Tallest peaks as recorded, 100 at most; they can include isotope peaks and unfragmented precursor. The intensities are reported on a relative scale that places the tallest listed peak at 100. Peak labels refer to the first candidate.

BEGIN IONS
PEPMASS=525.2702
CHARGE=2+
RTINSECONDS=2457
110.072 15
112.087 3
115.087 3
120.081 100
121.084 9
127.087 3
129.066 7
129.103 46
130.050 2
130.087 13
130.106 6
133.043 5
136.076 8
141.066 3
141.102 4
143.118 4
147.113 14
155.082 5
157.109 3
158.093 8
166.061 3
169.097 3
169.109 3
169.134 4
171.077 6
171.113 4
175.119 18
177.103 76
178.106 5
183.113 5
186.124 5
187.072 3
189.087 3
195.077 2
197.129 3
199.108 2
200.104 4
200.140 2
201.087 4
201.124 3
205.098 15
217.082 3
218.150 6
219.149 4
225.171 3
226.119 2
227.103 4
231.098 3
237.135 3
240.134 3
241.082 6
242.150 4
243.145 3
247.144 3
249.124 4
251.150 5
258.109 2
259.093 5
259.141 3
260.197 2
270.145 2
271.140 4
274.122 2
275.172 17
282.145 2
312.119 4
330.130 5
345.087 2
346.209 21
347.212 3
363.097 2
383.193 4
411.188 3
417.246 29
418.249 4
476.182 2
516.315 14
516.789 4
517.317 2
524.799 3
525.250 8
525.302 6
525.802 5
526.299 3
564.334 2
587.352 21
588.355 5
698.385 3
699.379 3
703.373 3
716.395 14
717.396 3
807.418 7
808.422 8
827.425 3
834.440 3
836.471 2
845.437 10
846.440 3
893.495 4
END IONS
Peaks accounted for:
m/z 147.113: y1
m/z 218.150: y2
m/z 275.172: y3
m/z 346.209: y4
m/z 417.246: y5
m/z 516.315: y6
m/z 587.352: y7
m/z 716.395: y8
m/z 845.437: y9
m/z 205.098: b2
m/z 129.103: y1-18
m/z 130.087: y1-17
m/z 200.140: y2-18
m/z 201.124: y2-17
m/z 698.385: y8-18
m/z 827.425: y9-18
m/z 177.103: a2
m/z 129.066: int(AG)
m/z 143.118: int(AV-28)
m/z 171.113: int(AV)
m/z 200.104: int(AAG)
m/z 201.087: int(EA)
m/z 231.098: int(EE-28)
m/z 241.082: int(EE-18)
m/z 242.150: int(AVA)
m/z 259.093: int(EE)
m/z 271.140: int(AAGA)
m/z 312.119: int(EEA-18)
m/z 330.130: int(EEA)
m/z 120.081: imm. F
m/z 121.084: imm. F M+1
m/z 130.106: y1-18 M+1
m/z 178.106: a2 M+1
m/z 347.212: y4 M+1
m/z 418.249: y5 M+1
m/z 517.317: y6 M+1
m/z 588.355: y7 M+1
m/z 717.396: y8 M+1
m/z 846.440: y9 M+1
Leading candidate: GFEEAVAAGAK - 0.99
PTMs: none; Formula: C46H72N12O16; Monoisotopic mass: 1048.5189 Da; Share of listed intensity explained: 67%; Backbone bonds with an ion: 9 of 10; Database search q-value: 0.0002; Protein: Hydroxymethylglutaryl-CoA lyase, mitochondrial (Hmgcl, P38060); Organism: Mus musculus; Measured neutral mass: 1048.526 Da

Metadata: In terms of species, the sample is from Mus musculus. Sample details: strain: C57BL/6J; material: isolated lung alveolar type 2 cells; genotype: Sftpc I73T knock-in (I73T/CreERT). Digestion: trypsin. The spectra come from Q Exactive HF, and fragmentation was by HCD.